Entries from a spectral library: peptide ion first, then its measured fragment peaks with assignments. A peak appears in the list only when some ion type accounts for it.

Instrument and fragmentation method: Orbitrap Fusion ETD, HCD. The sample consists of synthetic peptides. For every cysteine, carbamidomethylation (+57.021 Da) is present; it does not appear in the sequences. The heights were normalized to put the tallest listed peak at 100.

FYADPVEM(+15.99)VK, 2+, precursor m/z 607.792
* m/z = 120.081 int = 42 ion = immonium F
* m/z = 129.102 int = 1 ion = y1-H2O
* m/z = 136.076 int = 43 ion = immonium Y
* m/z = 147.113 int = 2 ion = y1
* m/z = 169.133 int = 2 ion = internal PV-CO
* m/z = 197.128 int = 2 ion = internal PV
* m/z = 207.112 int = 3 ion = internal YA-CO
* m/z = 235.108 int = 3 ion = internal YA
* m/z = 283.144 int = 100 ion = a2
* m/z = 311.139 int = 36 ion = b2
* m/z = 326.172 int = 3 ion = internal PVE
* m/z = 329.218 int = 2 ion = y3-CH4SO
* m/z = 350.134 int = 7 ion = internal YAD
* m/z = 359.694 int = 8 ion = y6^2+
* m/z = 382.176 int = 6 ion = b3
* m/z = 383.185 int = 1 ion = b3 isotope
* m/z = 393.217 int = 8 ion = y3
* m/z = 417.207 int = 1 ion = y7^2+
* m/z = 441.197 int = 1 ion = internal DPVE
* m/z = 458.261 int = 4 ion = y4-CH4SO
* m/z = 473.205 int = 6 ion = internal PVEM(+15.99)
* m/z = 497.203 int = 5 ion = b4
* m/z = 504.250 int = 2 ion = y4-H2O
* m/z = 522.260 int = 7 ion = y4
* m/z = 557.330 int = 1 ion = y5-CH4SO
* m/z = 572.271 int = 4 ion = internal PVEM(+15.99)V
* m/z = 621.328 int = 4 ion = y5
* m/z = 654.381 int = 32 ion = y6-CH4SO
* m/z = 700.370 int = 2 ion = y6-H2O
* m/z = 718.379 int = 65 ion = y6
* m/z = 769.410 int = 9 ion = y7-CH4SO
* m/z = 833.407 int = 16 ion = y7
* m/z = 840.445 int = 25 ion = y8-CH4SO
* m/z = 904.444 int = 44 ion = y8
* m/z = 1003.511 int = 3 ion = y9-CH4SO
* m/z = 1067.503 int = 5 ion = y9
Confidence: 99%

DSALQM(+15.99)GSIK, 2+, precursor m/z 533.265
* m/z = 101.071 int = 2 ion = immonium Q
* m/z = 129.102 int = 6 ion = y1-H2O
* m/z = 130.086 int = 6 ion = y1-NH3
* m/z = 131.081 int = 4 ion = internal SA-CO
* m/z = 147.113 int = 17 ion = y1
* m/z = 157.133 int = 15 ion = internal AL-CO
* m/z = 159.076 int = 2 ion = internal SA
* m/z = 175.071 int = 35 ion = a2
* m/z = 185.055 int = 44 ion = b2-H2O
* m/z = 185.128 int = 8 ion = internal AL
* m/z = 203.066 int = 25 ion = b2
* m/z = 242.149 int = 5 ion = internal LQ
* m/z = 256.092 int = 100 ion = b3-H2O
* m/z = 260.196 int = 7 ion = y2
* m/z = 274.103 int = 42 ion = b3
* m/z = 313.186 int = 2 ion = internal ALQ
* m/z = 331.171 int = 4 ion = y6-H2O^2+
* m/z = 340.176 int = 7 ion = y6^2+
* m/z = 347.229 int = 4 ion = y3
* m/z = 359.189 int = 4 ion = a4
* m/z = 369.178 int = 3 ion = b4-H2O
* m/z = 387.186 int = 9 ion = b4
* m/z = 388.200 int = 2 ion = y7-NH3^2+
* m/z = 396.717 int = 23 ion = y7^2+
* m/z = 404.251 int = 17 ion = y4
* m/z = 432.237 int = 9 ion = y8^2+
* m/z = 475.749 int = 2 ion = y9^2+
* m/z = 487.289 int = 13 ion = y5-CH4SO
* m/z = 501.261 int = 4 ion = precursor-CH4SO^2+
* m/z = 524.261 int = 4 ion = precursor-H2O^2+
* m/z = 524.765 int = 5 ion = precursor-H2O^2+ isotope
* m/z = 551.285 int = 42 ion = y5
* m/z = 615.344 int = 25 ion = y6-CH4SO
* m/z = 661.330 int = 14 ion = y6-H2O
* m/z = 662.317 int = 41 ion = y6-NH3
* m/z = 679.342 int = 93 ion = y6
* m/z = 728.428 int = 26 ion = y7-CH4SO
* m/z = 775.405 int = 4 ion = y7-NH3
* m/z = 792.428 int = 68 ion = y7
* m/z = 799.464 int = 16 ion = y8-CH4SO
* m/z = 863.464 int = 38 ion = y8
Confidence: 99%